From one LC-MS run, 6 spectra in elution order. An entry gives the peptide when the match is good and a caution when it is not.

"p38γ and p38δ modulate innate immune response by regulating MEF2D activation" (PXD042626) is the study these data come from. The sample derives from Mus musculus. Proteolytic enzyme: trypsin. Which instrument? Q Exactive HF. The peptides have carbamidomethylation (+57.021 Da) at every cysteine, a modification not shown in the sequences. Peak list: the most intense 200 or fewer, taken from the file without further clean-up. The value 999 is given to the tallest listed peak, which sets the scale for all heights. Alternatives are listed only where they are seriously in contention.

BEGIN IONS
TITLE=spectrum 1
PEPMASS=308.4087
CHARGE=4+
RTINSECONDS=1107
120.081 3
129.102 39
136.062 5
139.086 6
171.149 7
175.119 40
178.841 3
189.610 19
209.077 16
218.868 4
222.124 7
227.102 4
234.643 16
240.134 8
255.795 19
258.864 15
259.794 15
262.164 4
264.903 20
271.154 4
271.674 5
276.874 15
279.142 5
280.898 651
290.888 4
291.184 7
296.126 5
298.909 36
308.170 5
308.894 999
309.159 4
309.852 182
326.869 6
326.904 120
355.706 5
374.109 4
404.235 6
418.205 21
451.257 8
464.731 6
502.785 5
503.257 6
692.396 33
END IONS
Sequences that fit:
  QKS[Phospho]PEIHRR [90%]
Modified residues: phosphorylation on S3
Molecular formula: C48H84N19O17P
Order taken from the database: Q1-S3, H7-R8
Ions assigned:
b_2-H2O++	120.081
y_1+	175.119
y_3++	234.643
b_2-NH3+	240.134
y_4++	291.184
y_5++	355.706
y_6++	404.235
y_3-NH3+	451.257
y_8-H3PO4++	502.785
y_5-H2O+	692.396

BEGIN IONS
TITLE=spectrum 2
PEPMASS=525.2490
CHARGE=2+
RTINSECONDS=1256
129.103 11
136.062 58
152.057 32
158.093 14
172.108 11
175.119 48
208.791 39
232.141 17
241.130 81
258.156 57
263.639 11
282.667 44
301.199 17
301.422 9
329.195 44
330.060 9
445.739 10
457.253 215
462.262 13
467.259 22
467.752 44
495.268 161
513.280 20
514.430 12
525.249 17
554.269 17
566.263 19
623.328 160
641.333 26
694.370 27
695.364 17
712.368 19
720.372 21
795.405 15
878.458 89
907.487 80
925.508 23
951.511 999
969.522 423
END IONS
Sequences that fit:
  TRAPS[Phospho]PQGR [99%]
Modified residues: phosphorylation on S5
Molecular formula: C39H69N16O16P
Order taken from the database: T1-R2, P4-S5, P6-Q7
Ions assigned:
y_1-NH3+	158.093
y_1+	175.119
y_2+	232.141
b_2-NH3+	241.130
b_2+	258.156
y_5-H3PO4++	263.639
a_3+	301.199
b_3+	329.195
y_4+	457.253
b_5-H3PO4+	495.268
p++	525.249
y_6-H3PO4+	623.328
y_7-H3PO4+	694.370

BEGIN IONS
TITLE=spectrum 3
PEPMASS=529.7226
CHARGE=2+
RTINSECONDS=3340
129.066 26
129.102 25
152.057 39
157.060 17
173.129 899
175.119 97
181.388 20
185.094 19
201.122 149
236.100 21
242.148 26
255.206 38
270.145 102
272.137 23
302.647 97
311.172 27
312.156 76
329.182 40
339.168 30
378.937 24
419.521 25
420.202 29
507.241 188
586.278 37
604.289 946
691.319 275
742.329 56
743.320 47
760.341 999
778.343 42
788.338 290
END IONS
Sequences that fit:
  SIS[Phospho]SPSMNR [98%]
Modified residues: phosphorylation on S3
Molecular formula: C38H68N13O18PS
Order taken from the database: S1-I2, P5-S6, M7-N8
Ions assigned:
a_2+	173.129
y_1+	175.119
internal SP	185.094
b_2+	201.122
b_3-H3PO4+	270.145
y_2-NH3+	272.137
y_5++	302.647
y_3+	420.202
y_5-H2O+	586.278
y_5+	604.289
y_6+	691.319
y_7-H3PO4+	760.341

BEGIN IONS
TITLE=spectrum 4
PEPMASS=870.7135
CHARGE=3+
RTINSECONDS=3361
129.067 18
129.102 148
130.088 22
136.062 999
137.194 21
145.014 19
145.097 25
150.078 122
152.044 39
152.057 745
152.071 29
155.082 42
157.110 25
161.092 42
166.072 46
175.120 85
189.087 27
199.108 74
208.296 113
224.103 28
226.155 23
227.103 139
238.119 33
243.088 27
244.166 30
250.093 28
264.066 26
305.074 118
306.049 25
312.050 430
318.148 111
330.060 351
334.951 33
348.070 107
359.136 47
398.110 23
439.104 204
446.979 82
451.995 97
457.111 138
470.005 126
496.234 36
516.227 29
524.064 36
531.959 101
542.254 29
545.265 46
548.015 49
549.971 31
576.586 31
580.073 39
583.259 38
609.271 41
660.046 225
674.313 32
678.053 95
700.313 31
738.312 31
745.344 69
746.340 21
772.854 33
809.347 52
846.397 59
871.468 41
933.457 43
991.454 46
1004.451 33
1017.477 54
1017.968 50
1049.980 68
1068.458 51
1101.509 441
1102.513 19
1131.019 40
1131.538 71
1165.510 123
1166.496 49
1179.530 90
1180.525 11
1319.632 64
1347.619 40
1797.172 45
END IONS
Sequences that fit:
  TSPEPQRENAS[Phospho]PAPGTTAEEAM[Oxidation]SR [80%]
  TS[Phospho]PEPQRENASPAPGTTAEEAM[Oxidation]SR [5%]
The fragments leave the site open.
Ions assigned (top candidate):
y_1-H2O+	157.110
a_2+	161.092
y_1+	175.120
b_2+	189.087
y_5-CH4SO+	545.265
y_11++	583.259
y_5+	609.271
b_13-H3PO4++	674.313
y_6+	738.312
y_7-CH4SO+	745.344
y_7+	809.347
y_8-CH4SO+	846.397
y_10+	1068.458
y_11+	1165.510
b_22-NH3++	1166.496
b_11-H3PO4+	1179.530
b_11-H3PO4+ iso1	1180.525
b_13-H3PO4+	1347.619

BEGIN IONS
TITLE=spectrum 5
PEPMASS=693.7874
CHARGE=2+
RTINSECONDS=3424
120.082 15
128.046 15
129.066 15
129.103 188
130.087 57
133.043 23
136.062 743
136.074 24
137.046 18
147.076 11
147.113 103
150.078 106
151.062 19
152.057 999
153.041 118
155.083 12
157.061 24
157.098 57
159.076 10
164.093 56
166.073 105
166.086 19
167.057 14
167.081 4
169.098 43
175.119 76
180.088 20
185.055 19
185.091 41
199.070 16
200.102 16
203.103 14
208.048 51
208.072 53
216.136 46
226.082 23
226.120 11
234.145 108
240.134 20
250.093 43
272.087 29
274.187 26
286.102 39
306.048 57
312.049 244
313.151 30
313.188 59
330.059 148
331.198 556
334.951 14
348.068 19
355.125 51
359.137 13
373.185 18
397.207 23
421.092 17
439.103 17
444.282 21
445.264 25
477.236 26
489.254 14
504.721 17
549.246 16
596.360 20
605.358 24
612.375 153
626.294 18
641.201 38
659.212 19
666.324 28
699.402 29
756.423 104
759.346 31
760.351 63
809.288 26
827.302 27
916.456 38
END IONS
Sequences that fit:
  SSDT[Phospho]CGSPALPSK [50%]
  S[Phospho]SDTCGSPALPSK [25%]
  SS[Phospho]DTCGSPALPSK [20%]
The fragments leave the site open.
Ions assigned (top candidate):
y_1-H2O+	129.103
y_1-NH3+	130.087
imm C(cam)	133.043
a_2+	147.076
y_1+	147.113
b_2-H2O+	157.061
y_2-H2O+	216.136
y_2+	234.145
b_3-H2O+	272.087
internal GSPA	313.151
y_3-H2O+	313.188
y_3+	331.198
y_4+	444.282
y_6+	612.375
y_7+	699.402
y_8+	756.423
y_9+	916.456

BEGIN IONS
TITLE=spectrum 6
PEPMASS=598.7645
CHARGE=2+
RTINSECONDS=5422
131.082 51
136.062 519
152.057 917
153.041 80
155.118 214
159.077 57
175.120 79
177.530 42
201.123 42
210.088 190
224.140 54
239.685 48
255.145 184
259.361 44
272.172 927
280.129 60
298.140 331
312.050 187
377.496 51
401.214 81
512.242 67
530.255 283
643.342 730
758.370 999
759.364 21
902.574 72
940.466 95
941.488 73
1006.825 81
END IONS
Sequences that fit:
  ASS[Phospho]LDLEEPR [95%]
  AS[Phospho]SLDLEEPR [5%]
The fragments leave the site open.
Modified residues: phosphorylation on S3
Molecular formula: C46H78N13O22P
Order taken from the database: A1-S2, S3-L4
Ions assigned (top candidate):
a_2+	131.082
b_2+	159.077
y_1+	175.120
y_2-NH3+	255.145
y_2+	272.172
y_3+	401.214
y_4-H2O+	512.242
y_4+	530.255
y_5+	643.342
y_6+	758.370
y_8-H3PO4+	940.466